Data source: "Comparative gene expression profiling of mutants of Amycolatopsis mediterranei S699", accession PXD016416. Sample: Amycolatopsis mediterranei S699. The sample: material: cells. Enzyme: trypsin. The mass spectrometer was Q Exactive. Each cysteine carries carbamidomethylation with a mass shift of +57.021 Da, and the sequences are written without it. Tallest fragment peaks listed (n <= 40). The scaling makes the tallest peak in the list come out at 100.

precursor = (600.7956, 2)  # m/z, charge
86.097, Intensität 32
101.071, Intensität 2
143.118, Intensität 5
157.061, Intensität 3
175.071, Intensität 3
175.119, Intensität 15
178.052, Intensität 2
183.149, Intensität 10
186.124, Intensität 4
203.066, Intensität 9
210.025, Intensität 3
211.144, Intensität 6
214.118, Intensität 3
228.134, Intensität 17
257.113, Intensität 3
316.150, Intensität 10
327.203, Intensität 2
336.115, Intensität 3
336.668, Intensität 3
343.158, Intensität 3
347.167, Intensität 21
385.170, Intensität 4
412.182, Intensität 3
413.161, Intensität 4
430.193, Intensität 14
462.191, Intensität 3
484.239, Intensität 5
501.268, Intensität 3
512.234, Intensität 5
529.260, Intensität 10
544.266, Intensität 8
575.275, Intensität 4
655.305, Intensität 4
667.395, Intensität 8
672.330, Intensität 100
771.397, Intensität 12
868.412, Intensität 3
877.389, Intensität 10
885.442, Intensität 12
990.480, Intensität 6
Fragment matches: y_1 = 175.119; y_3 = 347.167; y_4 = 462.191; y_5 = 575.275; y_6 = 672.330; y_6^2+ = 336.668; y_7 = 771.397; y_8 = 885.442; b_2 = 203.066; b_3 = 316.150; b_4 = 430.193; b_5 = 529.260; y_6-NH3 = 655.305; y_8-NH3 = 868.412; b_4-H2O = 412.182; b_4-NH3 = 413.161; b_5-NH3 = 512.234; a_2 = 175.071; a_5 = 501.268; int(PL-CO) = 183.149; int(NV-CO) = 186.124; int(PL) = 211.144; int(NV) = 214.118; int(LN) = 228.134; int(LNV) = 327.203; int(DLN) = 343.158; imm(L/I) = 86.097
Peptide call: SDLNVPLDGDR
Certainty: very strong, 99%
Molecular formula: C49H81N15O20 | Calculated monoisotopic mass: 1199.5782 Da | Mass error: -1.3 ppm | Share of listed intensity explained: 83% | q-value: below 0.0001 | Taxon: Amycolatopsis mediterranei | Measured neutral mass: 1199.577 Da | Order taken from the database: S1-D2, G9-D10